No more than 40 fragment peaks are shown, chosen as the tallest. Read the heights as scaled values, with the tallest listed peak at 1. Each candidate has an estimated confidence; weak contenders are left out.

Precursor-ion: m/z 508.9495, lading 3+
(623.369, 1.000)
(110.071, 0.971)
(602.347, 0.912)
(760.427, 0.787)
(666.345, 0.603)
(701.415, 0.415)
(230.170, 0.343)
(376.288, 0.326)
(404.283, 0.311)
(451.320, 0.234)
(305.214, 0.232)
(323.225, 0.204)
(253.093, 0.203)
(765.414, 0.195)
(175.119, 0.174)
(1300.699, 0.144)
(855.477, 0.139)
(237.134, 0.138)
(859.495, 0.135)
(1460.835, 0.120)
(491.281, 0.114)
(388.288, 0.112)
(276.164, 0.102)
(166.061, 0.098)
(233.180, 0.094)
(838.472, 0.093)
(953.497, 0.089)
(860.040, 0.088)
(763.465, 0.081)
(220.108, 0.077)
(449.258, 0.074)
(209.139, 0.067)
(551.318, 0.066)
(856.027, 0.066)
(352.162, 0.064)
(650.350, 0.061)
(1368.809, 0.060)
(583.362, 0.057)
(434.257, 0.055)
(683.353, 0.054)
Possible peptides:
#1 [TMTpro]-VM[Oxidation]DVHDGK[TMTpro]	very high, 99%
Formula: C53[13C]14H111N13[15N]4O20S
Calculated monoisotopic mass: 1523.8263 Da
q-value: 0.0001
Precursor neutral mass: 1523.827 Da
Identified fragments: {"110.071": "H immonium", "209.139": "internal VH-CO", "237.134": "internal VH", "253.093": "internal HD", "305.214": "intact tag", "352.162": "internal DVH", "376.288": "a1", "404.283": "b1", "451.320": "y1", "551.318": "b2", "602.347": "b3-CH4SO", "623.369": "y3", "666.345": "b3", "701.415": "b4-CH4SO", "760.427": "y4", "765.414": "b4", "838.472": "b5-CH4SO", "859.495": "y5", "953.497": "b6-CH4SO"}

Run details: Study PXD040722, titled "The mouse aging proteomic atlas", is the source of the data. Sample species: Mus musculus. Sample details: strain: C57BL/6J; genotype: wild type; mixed in run: ages 6, 15, 24 and 30 months. Proteins were digested with trypsin. The data come from Orbitrap Fusion Lumos.